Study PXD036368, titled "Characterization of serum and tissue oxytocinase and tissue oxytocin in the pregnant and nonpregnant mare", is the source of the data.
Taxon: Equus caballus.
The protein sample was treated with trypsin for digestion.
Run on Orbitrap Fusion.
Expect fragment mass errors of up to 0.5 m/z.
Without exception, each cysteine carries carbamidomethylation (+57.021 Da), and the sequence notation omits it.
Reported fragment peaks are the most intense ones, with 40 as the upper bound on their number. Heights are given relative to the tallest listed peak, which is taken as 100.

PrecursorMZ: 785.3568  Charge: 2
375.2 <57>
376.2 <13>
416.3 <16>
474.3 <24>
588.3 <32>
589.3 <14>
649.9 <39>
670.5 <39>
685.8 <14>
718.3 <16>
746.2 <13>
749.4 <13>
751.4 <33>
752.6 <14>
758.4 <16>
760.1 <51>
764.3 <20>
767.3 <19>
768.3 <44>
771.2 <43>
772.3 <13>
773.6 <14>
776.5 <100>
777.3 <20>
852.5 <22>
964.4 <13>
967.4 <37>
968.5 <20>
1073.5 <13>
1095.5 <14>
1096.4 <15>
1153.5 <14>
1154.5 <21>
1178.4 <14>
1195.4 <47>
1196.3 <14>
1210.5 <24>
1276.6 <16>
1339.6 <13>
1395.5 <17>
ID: TEEDQDTYNVTVR, probability 99%
PTMs: none
Elemental formula: C64H100N18O28
Precursor mass error: +2.3 ppm
Explained intensity: 57%
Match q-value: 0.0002
Order not shown by the fragments: T1-E2, T11-V12
Fragment annotation: {"parent-H2O++": 776.5, "y_3+": 375.2, "b_10+": 1195.4, "y_11++": 670.5, "y_8+": 967.4, "y_6+": 751.4, "y_5+": 588.3, "y_10+": 1210.5, "y_4+": 474.3, "y_7+": 852.5, "y_8+ isotope": 968.5, "b_12+": 1395.5, "b_6+": 718.3, "b_9+": 1096.4, "b_10+ isotope": 1196.3, "y_9+": 1095.5, "b_10-NH3+": 1178.4, "y_5+ isotope": 589.3, "b_8-H2O+": 964.4, "y_11+": 1339.6}